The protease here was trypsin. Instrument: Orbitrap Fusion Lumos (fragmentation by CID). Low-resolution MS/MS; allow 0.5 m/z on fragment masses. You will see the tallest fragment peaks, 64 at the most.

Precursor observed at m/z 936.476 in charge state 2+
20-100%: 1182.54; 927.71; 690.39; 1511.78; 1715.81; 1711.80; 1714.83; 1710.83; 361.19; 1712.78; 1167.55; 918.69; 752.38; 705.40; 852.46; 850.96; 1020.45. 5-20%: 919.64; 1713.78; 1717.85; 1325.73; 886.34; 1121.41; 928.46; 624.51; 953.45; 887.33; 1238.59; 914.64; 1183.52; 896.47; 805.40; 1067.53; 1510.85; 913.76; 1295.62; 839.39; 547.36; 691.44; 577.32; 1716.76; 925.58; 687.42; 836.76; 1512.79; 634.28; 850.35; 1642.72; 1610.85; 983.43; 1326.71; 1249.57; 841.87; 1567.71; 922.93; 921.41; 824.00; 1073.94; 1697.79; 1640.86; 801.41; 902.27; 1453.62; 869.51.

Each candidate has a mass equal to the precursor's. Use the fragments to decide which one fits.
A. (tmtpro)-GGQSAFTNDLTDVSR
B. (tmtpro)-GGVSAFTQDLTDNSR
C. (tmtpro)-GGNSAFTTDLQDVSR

Final answer: A, (tmtpro)-GGQSAFTNDLTDVSR. Matching b and y ions: 22 for A, 7 for B and 7 for C.

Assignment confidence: 0.99
Matched peaks: {"y3": 361.19, "b3": 547.36, "y5": 577.32, "b4": 634.28, "b5-H2O": 687.42, "y6": 690.39, "y6 13C": 691.44, "b5": 705.40, "y7": 805.40, "b6": 852.46, "prec-H2O²⁺": 927.71, "b7": 953.45, "y9": 1020.45, "b8": 1067.53, "y10": 1167.55, "b9": 1182.54, "b9 13C": 1183.52, "y11": 1238.59, "b10": 1295.62, "y12": 1325.73, "y12 13C": 1326.71, "y13": 1453.62, "y14": 1510.85, "b12": 1511.78, "b12 13C": 1512.79, "b13": 1610.85, "b14": 1697.79}